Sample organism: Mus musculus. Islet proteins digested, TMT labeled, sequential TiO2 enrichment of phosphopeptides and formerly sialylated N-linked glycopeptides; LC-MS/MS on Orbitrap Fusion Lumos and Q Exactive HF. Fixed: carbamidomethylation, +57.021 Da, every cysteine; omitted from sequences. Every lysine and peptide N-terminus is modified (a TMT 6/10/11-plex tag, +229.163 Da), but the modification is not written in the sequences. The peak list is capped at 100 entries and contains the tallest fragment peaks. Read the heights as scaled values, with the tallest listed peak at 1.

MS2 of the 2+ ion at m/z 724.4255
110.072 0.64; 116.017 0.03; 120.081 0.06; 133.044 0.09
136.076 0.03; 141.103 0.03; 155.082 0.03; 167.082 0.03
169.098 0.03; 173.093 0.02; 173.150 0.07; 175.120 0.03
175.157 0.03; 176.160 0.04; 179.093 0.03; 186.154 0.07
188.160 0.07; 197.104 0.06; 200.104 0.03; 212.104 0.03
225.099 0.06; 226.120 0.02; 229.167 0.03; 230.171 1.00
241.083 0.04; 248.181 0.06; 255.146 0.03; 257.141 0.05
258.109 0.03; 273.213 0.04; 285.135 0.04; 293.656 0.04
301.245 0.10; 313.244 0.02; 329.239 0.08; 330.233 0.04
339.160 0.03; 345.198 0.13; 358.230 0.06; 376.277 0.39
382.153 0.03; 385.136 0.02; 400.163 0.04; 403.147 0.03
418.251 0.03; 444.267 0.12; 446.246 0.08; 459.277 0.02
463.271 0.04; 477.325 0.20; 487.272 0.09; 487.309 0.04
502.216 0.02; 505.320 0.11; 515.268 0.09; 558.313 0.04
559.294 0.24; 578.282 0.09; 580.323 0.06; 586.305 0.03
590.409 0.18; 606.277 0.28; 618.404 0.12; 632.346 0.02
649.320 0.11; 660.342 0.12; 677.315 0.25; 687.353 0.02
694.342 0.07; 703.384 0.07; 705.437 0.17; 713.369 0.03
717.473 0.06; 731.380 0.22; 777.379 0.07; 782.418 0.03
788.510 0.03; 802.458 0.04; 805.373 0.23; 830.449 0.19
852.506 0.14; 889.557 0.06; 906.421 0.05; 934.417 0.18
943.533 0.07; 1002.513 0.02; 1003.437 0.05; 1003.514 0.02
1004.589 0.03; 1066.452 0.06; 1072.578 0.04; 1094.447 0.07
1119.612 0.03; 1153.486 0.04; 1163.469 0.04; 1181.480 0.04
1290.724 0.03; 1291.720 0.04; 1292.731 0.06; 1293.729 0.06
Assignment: VN(deam)N(deam)TAVIEK (confidence 99%)
Modified residues: deamidation on N2 and deamidation on N3 | Monoisotopic mass: 1446.8336 Da | Matched intensity: 38% | Backbone bonds with an ion: 8 of 8 | Species: Mus musculus | Precursor neutral mass: 1446.836 Da | Order not shown by the fragments: none
Assigned peaks:
| m/z | ion |
|---|---|
| 230.171 | cleaved tag |
| 301.245 | a1 |
| 329.239 | b1 |
| 376.277 | y1 |
| 403.147 | int N(deam)N(deam)TA |
| 444.267 | b2 |
| 487.309 | y2-H2O |
| 505.320 | y2 |
| 559.294 | b3 |
| 618.404 | y3 |
| 632.346 | a4 |
| 660.342 | b4 |
| 703.384 | a5 |
| 713.369 | b5-H2O |
| 717.473 | y4 |
| 731.380 | b5 |
| 788.510 | y5 |
| 802.458 | a6 |
| 830.449 | b6 |
| 889.557 | y6 |
| 943.533 | b7 |
| 1004.589 | y7 |
| 1072.578 | b8 |
| 1119.612 | y8 |